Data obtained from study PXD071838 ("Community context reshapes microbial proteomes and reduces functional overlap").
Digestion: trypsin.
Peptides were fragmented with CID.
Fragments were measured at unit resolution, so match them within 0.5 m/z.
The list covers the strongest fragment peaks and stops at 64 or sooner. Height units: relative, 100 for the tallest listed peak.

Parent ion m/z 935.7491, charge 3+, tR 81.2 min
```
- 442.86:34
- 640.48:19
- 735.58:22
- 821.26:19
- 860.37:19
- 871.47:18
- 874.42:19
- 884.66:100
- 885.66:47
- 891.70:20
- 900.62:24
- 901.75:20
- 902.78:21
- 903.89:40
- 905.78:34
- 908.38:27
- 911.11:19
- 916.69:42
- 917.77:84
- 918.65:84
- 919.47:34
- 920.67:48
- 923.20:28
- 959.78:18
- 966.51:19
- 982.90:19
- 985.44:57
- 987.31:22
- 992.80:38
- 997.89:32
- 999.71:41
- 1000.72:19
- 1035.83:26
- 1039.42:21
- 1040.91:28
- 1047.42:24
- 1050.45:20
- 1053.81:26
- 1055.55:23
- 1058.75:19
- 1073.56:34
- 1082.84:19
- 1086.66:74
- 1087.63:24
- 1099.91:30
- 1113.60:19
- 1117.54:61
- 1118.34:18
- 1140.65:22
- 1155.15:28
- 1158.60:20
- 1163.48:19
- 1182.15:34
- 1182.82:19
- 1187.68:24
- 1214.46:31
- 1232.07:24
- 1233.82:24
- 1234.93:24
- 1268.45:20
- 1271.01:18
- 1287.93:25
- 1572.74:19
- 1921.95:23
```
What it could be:
1. IETVEYSDPFEDFFSDPFGGFFGR - 0.90
Source protein: Type I deoxyribonuclease HsdR (PRMUPPPA20_15530, A0AA37I2Q7); Taxon: Xylanibacter ruminicola; Precursor neutral mass: 2804.225 Da; Stretches of unproven order: I1-V4, D8-F13, P17-F18, G23-R24
Interpreted peaks:
640.48,y6
884.66,y8
442.86,y8++
999.71,y9
1086.66,y10
1233.82,y11
992.80,y17++
1117.54,y19++
1182.15,y20++
735.58,b6
1572.74,b13
860.37,b14++
903.89,b15++
1921.95,b16
1140.65,b20++
1214.46,b21++
1287.93,b22++
885.66,y8 iso1
1000.72,y9 iso1
1087.63,y10 iso1